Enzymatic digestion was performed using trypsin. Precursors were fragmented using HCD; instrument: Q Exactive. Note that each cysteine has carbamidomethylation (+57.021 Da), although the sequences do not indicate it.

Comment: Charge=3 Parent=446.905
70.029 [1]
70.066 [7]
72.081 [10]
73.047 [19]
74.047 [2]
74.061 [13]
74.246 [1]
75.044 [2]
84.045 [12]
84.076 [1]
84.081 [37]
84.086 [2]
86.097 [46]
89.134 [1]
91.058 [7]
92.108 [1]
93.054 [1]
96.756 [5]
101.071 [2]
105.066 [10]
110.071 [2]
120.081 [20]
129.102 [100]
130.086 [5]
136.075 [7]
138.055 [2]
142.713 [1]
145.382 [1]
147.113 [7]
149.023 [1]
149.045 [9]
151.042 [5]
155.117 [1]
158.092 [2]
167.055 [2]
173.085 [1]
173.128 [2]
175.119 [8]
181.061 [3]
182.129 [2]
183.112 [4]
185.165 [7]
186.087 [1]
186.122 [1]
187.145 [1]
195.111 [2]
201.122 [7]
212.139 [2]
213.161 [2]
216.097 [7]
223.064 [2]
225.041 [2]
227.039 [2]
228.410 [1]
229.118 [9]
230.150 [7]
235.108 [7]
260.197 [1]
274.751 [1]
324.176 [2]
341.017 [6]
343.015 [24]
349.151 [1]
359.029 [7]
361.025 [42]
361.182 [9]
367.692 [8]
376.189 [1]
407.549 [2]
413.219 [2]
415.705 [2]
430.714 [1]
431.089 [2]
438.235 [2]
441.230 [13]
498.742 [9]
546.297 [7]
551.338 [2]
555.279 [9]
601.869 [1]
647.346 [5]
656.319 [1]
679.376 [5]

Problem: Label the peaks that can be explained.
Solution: y1 = 175.119, y3 = 361.182, y5 = 546.297, y6 = 647.346, y6++ = 324.176, y7++ = 367.692, y8++ = 441.230, y9++ = 498.742, y10++ = 555.279, y11+++ = 413.219, b2 = 230.150, y1-NH3 = 158.092, b2-H2O = 212.139, a1 = 74.061, internal-IDF = 376.189, immonium E-H2O = 84.045, immonium K-NH3 = 84.081, immonium L/I = 86.097, immonium F = 120.081

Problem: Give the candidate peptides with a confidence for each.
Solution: TKIDFSTGKGER, probability 99%